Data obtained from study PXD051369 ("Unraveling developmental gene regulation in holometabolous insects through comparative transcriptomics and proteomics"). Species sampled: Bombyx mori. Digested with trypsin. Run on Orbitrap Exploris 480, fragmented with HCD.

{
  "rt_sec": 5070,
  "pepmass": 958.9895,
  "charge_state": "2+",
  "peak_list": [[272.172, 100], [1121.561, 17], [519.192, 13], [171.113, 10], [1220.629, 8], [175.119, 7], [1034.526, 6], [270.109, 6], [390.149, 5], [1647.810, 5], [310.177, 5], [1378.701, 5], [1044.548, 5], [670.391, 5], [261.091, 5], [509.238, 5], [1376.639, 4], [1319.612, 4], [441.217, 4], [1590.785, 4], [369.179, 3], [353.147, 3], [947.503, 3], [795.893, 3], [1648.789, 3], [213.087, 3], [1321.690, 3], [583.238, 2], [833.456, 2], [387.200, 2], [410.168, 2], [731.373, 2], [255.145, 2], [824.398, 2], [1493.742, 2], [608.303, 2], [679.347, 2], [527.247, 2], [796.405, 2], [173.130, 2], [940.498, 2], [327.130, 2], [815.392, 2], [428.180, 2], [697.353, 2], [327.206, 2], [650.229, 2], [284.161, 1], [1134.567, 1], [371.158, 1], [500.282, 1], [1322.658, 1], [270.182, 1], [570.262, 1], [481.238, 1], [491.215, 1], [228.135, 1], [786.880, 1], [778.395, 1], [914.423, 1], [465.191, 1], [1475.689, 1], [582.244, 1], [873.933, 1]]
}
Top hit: AVVGPDGTVSSNYGLIDPR
ID confidence: near certain, 99%
Elemental formula: C83H133N23O29
Error: +0.3 ppm
Bond coverage: 16 of 18
Measured neutral mass: 1915.964 Da
Residues the ladder does not order: A1-V2, G14-L15
Fragment assignments: 171.113 [b2+] | 175.119 [y1+] | 213.087 [PD internal] | 255.145 [y2-NH3+] | 270.109 [GPD internal] | 270.182 [b3+] | 272.172 [y2+] | 327.130 [GPDG internal] | 327.206 [b4+] | 369.179 [VGPD internal] | 371.158 [PDGT internal] | 387.200 [y3+] | 500.282 [y4+] | 670.391 [y6+] | 679.347 [b8-H2O+] | 697.353 [b8+] | 786.880 [y15-H2O++] | 795.893 [y15++] | 815.392 [y16-H2O++] | 824.398 [y16++] | 833.456 [y7+] | 873.933 [y17++] | 947.503 [y8+] | 1034.526 [y9+] | 1121.561 [y10+] | 1220.629 [y11+] | 1321.690 [y12+] | 1378.701 [y13+] | 1493.742 [y14+] | 1590.785 [y15+] | 1647.810 [y16+]